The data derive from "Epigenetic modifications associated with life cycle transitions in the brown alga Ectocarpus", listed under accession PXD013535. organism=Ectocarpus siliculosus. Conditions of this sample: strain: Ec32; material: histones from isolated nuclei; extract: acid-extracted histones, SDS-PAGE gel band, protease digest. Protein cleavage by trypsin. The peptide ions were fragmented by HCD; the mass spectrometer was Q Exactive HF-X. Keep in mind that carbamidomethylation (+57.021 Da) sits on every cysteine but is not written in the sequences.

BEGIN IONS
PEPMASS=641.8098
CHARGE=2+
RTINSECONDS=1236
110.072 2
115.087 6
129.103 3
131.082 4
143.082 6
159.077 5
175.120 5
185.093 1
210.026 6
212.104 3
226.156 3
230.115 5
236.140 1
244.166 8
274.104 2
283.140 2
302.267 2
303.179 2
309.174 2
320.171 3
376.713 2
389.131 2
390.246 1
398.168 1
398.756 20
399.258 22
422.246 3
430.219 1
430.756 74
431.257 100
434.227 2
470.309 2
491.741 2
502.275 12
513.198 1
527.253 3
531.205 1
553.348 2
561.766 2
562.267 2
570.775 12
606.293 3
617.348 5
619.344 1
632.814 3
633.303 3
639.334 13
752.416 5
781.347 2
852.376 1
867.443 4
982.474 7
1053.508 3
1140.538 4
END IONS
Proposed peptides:
1. AASADDLHAQQR (firm)
Mass error: -0.9 ppm
Backbone bonds with an ion: 10 of 11
Protein match: Uncharacterized protein (Esi_0107_0067, D7FHE0)
Peaks accounted for:
y5: 639.334
y10++: 570.775
y4: 502.275
y8: 982.474
b2: 143.082
a2: 115.087
y6: 752.416
y1: 175.120
b3: 230.115
y7: 867.443
y10: 1140.538
y9++: 527.253
y11++: 606.293
precursor-H2O++: 632.814
precursor-NH3++: 633.303
y9: 1053.508
b3-H2O: 212.104
internal SADD: 389.131
y8++: 491.741
y7++: 434.227
y6++: 376.713
b4-H2O: 283.140
y2: 303.179
internal SAD: 274.104
y10-NH3++: 562.267
imm(H): 110.072
b8: 781.347
y10-H2O++: 561.766
b6: 531.205
b5-H2O: 398.168
b6-H2O: 513.198